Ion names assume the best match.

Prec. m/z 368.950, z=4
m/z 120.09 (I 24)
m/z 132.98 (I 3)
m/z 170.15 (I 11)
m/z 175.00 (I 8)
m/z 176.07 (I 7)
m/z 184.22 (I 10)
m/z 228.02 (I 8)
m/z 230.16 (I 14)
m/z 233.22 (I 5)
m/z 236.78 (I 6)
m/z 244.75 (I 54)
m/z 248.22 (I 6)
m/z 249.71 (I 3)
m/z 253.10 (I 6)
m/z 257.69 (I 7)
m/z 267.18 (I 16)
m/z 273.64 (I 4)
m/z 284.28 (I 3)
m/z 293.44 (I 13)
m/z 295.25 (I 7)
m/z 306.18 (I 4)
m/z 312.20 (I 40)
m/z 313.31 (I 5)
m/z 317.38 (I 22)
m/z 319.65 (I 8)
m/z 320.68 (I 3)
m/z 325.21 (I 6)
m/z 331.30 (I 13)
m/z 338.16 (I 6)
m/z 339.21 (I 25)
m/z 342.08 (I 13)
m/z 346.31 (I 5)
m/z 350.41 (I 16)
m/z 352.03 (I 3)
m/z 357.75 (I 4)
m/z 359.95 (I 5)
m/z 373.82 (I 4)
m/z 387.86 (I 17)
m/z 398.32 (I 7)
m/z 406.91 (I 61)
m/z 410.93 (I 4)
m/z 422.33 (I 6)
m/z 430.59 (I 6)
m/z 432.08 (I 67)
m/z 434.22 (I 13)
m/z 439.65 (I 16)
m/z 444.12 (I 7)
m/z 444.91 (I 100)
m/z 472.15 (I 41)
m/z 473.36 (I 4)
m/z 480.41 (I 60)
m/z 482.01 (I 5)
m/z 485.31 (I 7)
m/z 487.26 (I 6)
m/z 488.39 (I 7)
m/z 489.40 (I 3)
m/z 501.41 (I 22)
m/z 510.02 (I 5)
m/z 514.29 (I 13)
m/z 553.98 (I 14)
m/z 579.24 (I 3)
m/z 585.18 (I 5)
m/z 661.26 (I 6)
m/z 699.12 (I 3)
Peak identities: 175.00 (y1), 312.20 (y2), 472.15 (y3), 585.18 (y4), 293.44 (y4(2+)), 350.41 (y5(2+)), 406.91 (y6(2+)), 480.41 (y7(2+)), 553.98 (y8(2+)), 184.22 (b1(2+)), 514.29 (b2), 661.26 (b3), 331.30 (b3(2+)), 387.86 (b4(2+)), 444.91 (b5(2+)), 501.41 (b6(2+)), 339.21 (a1), 120.09 (F immonium)
Best hit: (+229.16)-HFFINIC(+57.02)HR [0.99]
Mods: a TMT 6/10/11-plex tag on the N-terminus and carbamidomethylation on C7
Explained intensity: 54%
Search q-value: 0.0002

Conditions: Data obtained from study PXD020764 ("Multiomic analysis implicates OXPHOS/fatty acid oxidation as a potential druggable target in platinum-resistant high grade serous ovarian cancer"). The sample originates from Homo sapiens. Conditions of this sample: material: cells; health: high grade serous ovarian cancer; extract: acetyl-lysine peptide enrichment (acetylome); multiplexed conditions: cell line pairs (platinum-sensitive and resistant), carboplatin 8 h, 24 h or vehicle, plus bridge channel. Cleaved with trypsin. The instrument in this experiment was Orbitrap Fusion; ions were fragmented by CID. The fragment scans are low resolution (about ±0.5 m/z).